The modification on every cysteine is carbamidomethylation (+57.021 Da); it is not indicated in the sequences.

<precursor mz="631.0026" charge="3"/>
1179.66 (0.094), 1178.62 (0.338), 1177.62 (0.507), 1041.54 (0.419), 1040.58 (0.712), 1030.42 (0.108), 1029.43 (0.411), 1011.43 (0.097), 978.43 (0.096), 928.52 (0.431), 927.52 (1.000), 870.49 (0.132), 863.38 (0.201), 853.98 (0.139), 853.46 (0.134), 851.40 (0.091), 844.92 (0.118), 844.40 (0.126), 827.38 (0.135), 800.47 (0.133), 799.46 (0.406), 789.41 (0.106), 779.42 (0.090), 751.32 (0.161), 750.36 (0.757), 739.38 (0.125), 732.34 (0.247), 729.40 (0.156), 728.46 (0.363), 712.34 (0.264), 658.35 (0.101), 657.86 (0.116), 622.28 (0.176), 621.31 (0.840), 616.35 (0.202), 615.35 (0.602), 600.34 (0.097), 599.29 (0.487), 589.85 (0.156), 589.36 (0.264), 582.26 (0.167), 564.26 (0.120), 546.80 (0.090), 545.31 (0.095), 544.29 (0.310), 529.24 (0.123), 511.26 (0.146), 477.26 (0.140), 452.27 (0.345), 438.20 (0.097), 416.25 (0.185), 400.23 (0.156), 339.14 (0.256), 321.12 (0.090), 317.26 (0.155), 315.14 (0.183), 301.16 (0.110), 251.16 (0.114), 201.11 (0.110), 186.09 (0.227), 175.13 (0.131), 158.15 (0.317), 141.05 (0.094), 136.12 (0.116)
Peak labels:
136.12: Imm-Y
175.13: y1
186.09: b2
315.14: b3
400.23: y7++
416.25: y3
511.26: b9++
544.29: y4
545.31: y4 isotope
546.80: b10++
582.26: b11++
589.36: y11++
615.35: y5
616.35: y5 isotope
657.86: y12++
728.46: y6
729.40: y6 isotope
739.38: y13++
789.41: y14++
799.46: y7
800.47: y7 isotope
851.40: b7
853.46: y15++ or y8-NH3
870.49: y8
927.52: y9
928.52: y9 isotope
1040.58: y10
1041.54: y10 isotope
1177.62: y11
1178.62: y11 isotope
Peptide matches:
#1 NAEVYHHLGAALAQLQR, probability 0.99
PTMs: none; Chemical formula: C83H131N27O24; Calculated mass: 1889.9860 Da; Mass error: -0.0 ppm; Explained intensity: 54%; Backbone bonds with an ion: 14 of 16; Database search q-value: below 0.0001

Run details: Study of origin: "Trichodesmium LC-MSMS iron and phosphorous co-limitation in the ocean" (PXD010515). Sample: Trichodesmium erythraeum IMS101. Conditions of this sample: strain: IMS101. The sample was digested using trypsin. The instrument was Orbitrap Fusion. The fragment scans are low resolution (about ±0.5 m/z).